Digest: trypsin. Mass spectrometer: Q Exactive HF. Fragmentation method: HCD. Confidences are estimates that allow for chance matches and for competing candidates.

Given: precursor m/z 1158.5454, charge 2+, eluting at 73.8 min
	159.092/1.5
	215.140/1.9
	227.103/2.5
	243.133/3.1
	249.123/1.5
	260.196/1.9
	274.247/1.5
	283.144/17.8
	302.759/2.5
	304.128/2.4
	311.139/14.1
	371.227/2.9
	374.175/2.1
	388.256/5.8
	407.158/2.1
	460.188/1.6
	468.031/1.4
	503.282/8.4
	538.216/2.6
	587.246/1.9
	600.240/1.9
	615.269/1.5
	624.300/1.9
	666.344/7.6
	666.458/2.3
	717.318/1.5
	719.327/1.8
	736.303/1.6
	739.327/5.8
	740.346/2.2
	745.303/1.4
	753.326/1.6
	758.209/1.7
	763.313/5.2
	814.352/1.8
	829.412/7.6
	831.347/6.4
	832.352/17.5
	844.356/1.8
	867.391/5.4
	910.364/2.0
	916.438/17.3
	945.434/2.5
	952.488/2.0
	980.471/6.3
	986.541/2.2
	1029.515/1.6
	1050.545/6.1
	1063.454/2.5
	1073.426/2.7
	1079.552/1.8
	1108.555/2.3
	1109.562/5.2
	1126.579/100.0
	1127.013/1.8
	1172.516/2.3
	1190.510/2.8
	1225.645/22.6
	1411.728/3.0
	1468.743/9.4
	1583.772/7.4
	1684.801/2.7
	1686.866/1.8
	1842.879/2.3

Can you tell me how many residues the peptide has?
The peptide is 19 residues long.

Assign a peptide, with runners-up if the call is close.
FYYGTTDGWVPISYYDQLK
How sure: firm
Alternatives: n/a

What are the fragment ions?
| m/z | ion |
|---|---|
| 260.196 | y2+ |
| 388.256 | y3+ |
| 503.282 | y4+ |
| 666.344 | y5+ |
| 829.412 | y6+ |
| 916.438 | y7+ |
| 1029.515 | y8+ |
| 1126.579 | y9+ |
| 1225.645 | y10+ |
| 1411.728 | y11+ |
| 1468.743 | y12+ |
| 1583.772 | y13+ |
| 1684.801 | y14+ |
| 1842.879 | y16+ |
| 311.139 | b2+ |
| 1190.510 | b10+ |
| 371.227 | y3-NH3+ |
| 1108.555 | y9-H2O+ |
| 1109.562 | y9-NH3+ |
| 1073.426 | b9-H2O+ |
| 1172.516 | b10-H2O+ |
| 283.144 | a2+ |
| 407.158 | internal YDQ |
| 624.300 | internal PISYY |
| 739.327 | internal PISYYD |
| 159.092 | imm W |

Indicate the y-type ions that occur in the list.
y2, y3, y4, y5, y6, y7, y8, y9, y10, y11, y12, y13, y14 and y16.

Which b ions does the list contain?
b2 and b10.

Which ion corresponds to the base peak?
The peak at m/z 1126.579 belongs to y9+, i.e. the last 9 residues (PISYYDQLK), charge 1+.